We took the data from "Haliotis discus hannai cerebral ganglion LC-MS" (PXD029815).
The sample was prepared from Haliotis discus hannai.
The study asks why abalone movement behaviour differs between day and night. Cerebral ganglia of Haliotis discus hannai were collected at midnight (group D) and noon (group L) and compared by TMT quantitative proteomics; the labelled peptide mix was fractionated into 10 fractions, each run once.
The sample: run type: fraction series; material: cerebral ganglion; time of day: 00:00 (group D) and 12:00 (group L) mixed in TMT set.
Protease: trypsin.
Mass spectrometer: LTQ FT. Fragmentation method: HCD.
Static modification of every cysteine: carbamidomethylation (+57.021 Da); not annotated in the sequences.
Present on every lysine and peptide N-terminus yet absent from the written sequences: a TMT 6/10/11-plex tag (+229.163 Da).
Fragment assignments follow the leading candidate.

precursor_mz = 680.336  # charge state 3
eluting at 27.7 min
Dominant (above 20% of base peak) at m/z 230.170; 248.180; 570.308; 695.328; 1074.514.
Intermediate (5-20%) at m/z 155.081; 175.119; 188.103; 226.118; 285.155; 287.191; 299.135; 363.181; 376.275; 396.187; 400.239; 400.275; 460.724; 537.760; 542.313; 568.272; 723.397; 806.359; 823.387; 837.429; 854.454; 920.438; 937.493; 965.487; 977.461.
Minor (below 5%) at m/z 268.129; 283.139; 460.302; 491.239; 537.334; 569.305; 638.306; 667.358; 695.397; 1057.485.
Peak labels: 175.119 -> y1; 363.181 -> y3; 491.239 -> y4; 638.306 -> y5; 695.328 -> y6; 823.387 -> y7; 920.438 -> y8; 460.724 -> y8^2; 977.461 -> y9; 1074.514 -> y10; 537.760 -> y10^2; 287.191 -> b1; 400.239 -> b2; 570.308 -> b4; 667.358 -> b5; 837.429 -> b7; 965.487 -> b8; 806.359 -> y7-NH3; 1057.485 -> y10-NH3; 542.313 -> a4; 937.493 -> a8; 155.081 -> GP internal; 226.118 -> QP internal; 268.129 -> P(ox)GP internal; 283.139 -> GQP internal; 299.135 -> P(ox)GQ internal; 396.187 -> PP(ox)GQ internal; 230.170 -> intact tag
Best match: GP(ox)P(ox)GPP(ox)GQPGPQGFQGMR
Conf.: 75%